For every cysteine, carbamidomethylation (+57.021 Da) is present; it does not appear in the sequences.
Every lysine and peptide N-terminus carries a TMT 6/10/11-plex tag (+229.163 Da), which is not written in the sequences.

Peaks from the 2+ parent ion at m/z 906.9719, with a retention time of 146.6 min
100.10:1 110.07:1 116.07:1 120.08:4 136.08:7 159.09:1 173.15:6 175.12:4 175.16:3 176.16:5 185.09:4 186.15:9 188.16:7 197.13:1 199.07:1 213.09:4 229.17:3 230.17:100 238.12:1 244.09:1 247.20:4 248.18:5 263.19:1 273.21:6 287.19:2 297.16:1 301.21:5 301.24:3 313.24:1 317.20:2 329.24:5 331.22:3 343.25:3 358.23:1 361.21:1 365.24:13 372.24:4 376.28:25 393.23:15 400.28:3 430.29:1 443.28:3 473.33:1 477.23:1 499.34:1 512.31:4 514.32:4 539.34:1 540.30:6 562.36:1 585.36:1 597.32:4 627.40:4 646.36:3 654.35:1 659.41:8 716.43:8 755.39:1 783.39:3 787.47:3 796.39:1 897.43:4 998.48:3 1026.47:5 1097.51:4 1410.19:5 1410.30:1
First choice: YFGGENEAGPWK, probability 0.99
Calculated monoisotopic mass: 1811.9248 Da; Mass error: +2.4 ppm; Explained intensity: 63%; Bonds covered: 11 of 11; Protein: WW domain-containing protein (EMIHUDRAFT_449865, R1D1W7); Position in protein: 561-572; Protein's organism: Emiliania huxleyi; Residues whose order the peaks leave open: none
Peaks accounted for: [(120.08, "immonium F"), (136.08, "immonium Y"), (159.09, "immonium W"), (230.17, "intact tag"), (244.09, "internal-GGE"), (365.24, "a1"), (376.28, "y1"), (393.23, "b1"), (512.31, "a2"), (540.30, "b2"), (562.36, "y2"), (597.32, "b3"), (654.35, "b4"), (659.41, "y3"), (716.43, "y4"), (755.39, "a5"), (783.39, "b5"), (787.47, "y5"), (897.43, "b6"), (998.48, "a7"), (1026.47, "b7"), (1097.51, "b8")]

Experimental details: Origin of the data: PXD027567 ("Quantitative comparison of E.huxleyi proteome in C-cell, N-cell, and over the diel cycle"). Sample source (organism): Emiliania huxleyi. The digesting enzyme was trypsin. Instrument: Q Exactive HF (fragmentation by HCD).